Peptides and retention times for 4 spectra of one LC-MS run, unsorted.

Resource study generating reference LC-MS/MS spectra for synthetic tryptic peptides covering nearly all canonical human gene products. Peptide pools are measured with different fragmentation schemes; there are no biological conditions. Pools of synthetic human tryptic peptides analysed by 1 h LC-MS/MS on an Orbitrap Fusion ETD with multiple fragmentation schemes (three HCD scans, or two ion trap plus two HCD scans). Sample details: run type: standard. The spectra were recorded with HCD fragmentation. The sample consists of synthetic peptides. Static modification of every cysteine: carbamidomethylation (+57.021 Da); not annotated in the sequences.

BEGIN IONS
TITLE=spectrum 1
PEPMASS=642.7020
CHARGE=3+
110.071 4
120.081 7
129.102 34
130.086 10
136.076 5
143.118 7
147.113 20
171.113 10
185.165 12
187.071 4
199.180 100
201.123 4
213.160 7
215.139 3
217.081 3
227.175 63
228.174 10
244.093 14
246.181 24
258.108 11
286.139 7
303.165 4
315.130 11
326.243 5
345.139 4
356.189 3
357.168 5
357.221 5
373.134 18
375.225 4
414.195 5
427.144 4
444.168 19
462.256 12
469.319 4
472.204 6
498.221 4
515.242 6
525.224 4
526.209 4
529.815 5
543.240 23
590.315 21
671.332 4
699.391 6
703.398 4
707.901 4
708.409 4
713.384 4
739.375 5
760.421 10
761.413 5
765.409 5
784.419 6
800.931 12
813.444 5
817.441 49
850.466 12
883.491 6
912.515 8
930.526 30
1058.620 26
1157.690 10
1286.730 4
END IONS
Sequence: ILVADQEVKIGGIGASEVK
Est. probability: 0.99
Labelled peaks:
* 147.11 = y1
* 246.18 = y2
* 375.23 = y3
* 462.26 = y4
* 590.32 = y6
* 703.40 = y7
* 760.42 = y8
* 817.44 = y9
* 930.53 = y10
* 1058.62 = y11
* 529.82 = y11 2+
* 1157.69 = y12
* 1286.73 = y13
* 707.90 = y14 2+
* 765.41 = y15 2+
* 800.93 = y16 2+
* 850.47 = y17 2+
* 227.18 = b2
* 326.24 = b3
* 129.10 = y1-H2O
* 130.09 = y1-NH3
* 912.52 = y10-H2O
* 699.39 = y14-NH3 2+
* 199.18 = a2
* 143.12 = int VA-CO
* 171.11 = int VA
* 185.17 = int LV-CO
* 187.07 = int AD
* 213.16 = int LV
* 217.08 = int SE
* 244.09 = int DQ
* 258.11 = int QE
* 286.14 = int VAD
* 315.13 = int ADQ
* 345.14 = int GASE
* 373.13 = int DQE
* 414.20 = int VADQ
* 472.20 = int DQEV
* 708.41 = y14 2+ M+1
RT: 38.3 min

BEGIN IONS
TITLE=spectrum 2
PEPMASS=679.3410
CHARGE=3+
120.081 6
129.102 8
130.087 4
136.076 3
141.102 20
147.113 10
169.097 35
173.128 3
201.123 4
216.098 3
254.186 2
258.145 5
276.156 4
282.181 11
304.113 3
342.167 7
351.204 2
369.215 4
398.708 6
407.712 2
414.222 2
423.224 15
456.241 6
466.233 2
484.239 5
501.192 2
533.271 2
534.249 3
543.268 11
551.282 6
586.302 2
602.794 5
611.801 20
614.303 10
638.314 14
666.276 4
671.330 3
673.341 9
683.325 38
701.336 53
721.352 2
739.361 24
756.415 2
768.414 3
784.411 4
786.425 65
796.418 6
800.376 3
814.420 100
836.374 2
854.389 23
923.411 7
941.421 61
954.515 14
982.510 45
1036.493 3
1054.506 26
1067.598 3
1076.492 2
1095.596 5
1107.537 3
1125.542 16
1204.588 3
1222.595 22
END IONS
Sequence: RAWEASLPALSDTSQFEK
Est. probability: 0.99
Labelled peaks:
* 147.11 = y1
* 276.16 = y2
* 423.22 = y3
* 551.28 = y4
* 638.31 = y5
* 739.36 = y6
* 854.39 = y7
* 941.42 = y8
* 1054.51 = y9
* 1125.54 = y10
* 1222.60 = y11
* 611.80 = y11 2+
* 414.22 = b3
* 543.27 = b4
* 614.30 = b5
* 701.34 = b6
* 814.42 = b7
* 407.71 = b7 2+
* 456.24 = b8 2+
* 982.51 = b9
* 1095.60 = b10
* 129.10 = y1-H2O
* 130.09 = y1-NH3
* 258.15 = y2-H2O
* 533.27 = y4-H2O
* 721.35 = y6-H2O
* 836.37 = y7-H2O
* 923.41 = y8-H2O
* 1036.49 = y9-H2O
* 1107.54 = y10-H2O
* 1204.59 = y11-H2O
* 602.79 = y11-H2O 2+
* 683.33 = b6-H2O
* 342.17 = b6-H2O 2+
* 398.71 = b7-H2O 2+
* 786.43 = a7
* 954.52 = a9
* 1067.60 = a10
* 673.34 = prec-H2O 3+
* 141.10 = int PA-CO
* 169.10 = int PA
* 173.13 = int SL-CO
* 201.12 = int SL
* 216.10 = int SQ
* 282.18 = int LPA
* 304.11 = int SDT
* 369.22 = int ASLP
* 484.24 = int PALSD
* 120.08 = imm. F
RT: 41.4 min

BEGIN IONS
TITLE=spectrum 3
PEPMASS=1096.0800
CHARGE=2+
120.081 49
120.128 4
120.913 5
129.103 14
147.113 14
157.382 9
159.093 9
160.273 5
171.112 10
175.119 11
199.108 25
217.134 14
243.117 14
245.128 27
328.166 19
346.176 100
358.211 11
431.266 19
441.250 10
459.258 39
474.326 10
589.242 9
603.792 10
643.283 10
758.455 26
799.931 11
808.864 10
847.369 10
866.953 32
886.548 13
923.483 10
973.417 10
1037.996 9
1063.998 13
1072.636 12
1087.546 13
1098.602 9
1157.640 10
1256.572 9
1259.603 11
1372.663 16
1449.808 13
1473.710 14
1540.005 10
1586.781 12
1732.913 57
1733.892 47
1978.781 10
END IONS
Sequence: TPFLPADETFWKHFLTLK
Est. probability: 0.99
Labelled peaks:
* 147.11 = y1
* 474.33 = y4
* 758.46 = y6
* 886.55 = y7
* 1072.64 = y8
* 1449.81 = y11
* 1732.91 = y14
* 866.95 = y14 2+
* 923.48 = y15 2+
* 199.11 = b2
* 346.18 = b3
* 459.26 = b4
* 129.10 = y1-H2O
* 328.17 = b3-H2O
* 441.25 = b4-H2O
* 171.11 = a2
* 431.27 = a4
* 217.13 = int PF-CO
* 245.13 = int PF
* 358.21 = int PFL
* 120.08 = imm. F
* 159.09 = imm. W
RT: 56.3 min

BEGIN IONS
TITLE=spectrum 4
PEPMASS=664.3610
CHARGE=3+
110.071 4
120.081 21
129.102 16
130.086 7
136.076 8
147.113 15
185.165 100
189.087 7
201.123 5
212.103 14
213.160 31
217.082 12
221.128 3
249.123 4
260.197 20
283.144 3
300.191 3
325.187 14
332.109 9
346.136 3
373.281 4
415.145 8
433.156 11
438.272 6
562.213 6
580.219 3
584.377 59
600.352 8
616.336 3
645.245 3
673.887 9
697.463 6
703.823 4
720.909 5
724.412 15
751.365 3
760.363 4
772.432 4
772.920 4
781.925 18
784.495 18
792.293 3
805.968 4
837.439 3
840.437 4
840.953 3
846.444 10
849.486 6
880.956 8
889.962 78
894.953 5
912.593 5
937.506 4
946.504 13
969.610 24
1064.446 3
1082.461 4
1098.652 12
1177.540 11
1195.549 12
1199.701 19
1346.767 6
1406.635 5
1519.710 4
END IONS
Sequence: VLSEDTFTEGKSIPNIIK
Est. probability: 0.99
Labelled peaks:
* 147.11 = y1
* 260.20 = y2
* 373.28 = y3
* 584.38 = y5
* 697.46 = y6
* 784.50 = y7
* 912.59 = y8
* 969.61 = y9
* 1098.65 = y10
* 1199.70 = y11
* 600.35 = y11 2+
* 1346.77 = y12
* 673.89 = y12 2+
* 724.41 = y13 2+
* 781.93 = y14 2+
* 846.44 = y15 2+
* 889.96 = y16 2+
* 946.50 = y17 2+
* 213.16 = b2
* 300.19 = b3
* 129.10 = y1-H2O
* 130.09 = y1-NH3
* 772.92 = y14-H2O 2+
* 837.44 = y15-H2O 2+
* 880.96 = y16-H2O 2+
* 937.51 = y17-H2O 2+
* 185.17 = a2
* 189.09 = int SE-CO
* 201.12 = int LS
* 212.10 = int PN
* 217.08 = int SE
* 221.13 = int TF-CO
* 249.12 = int TF
* 325.19 = int IPN
* 332.11 = int SED
* 433.16 = int SEDT
* 438.27 = int IPNI
* 120.08 = imm. F
RT: 41.0 min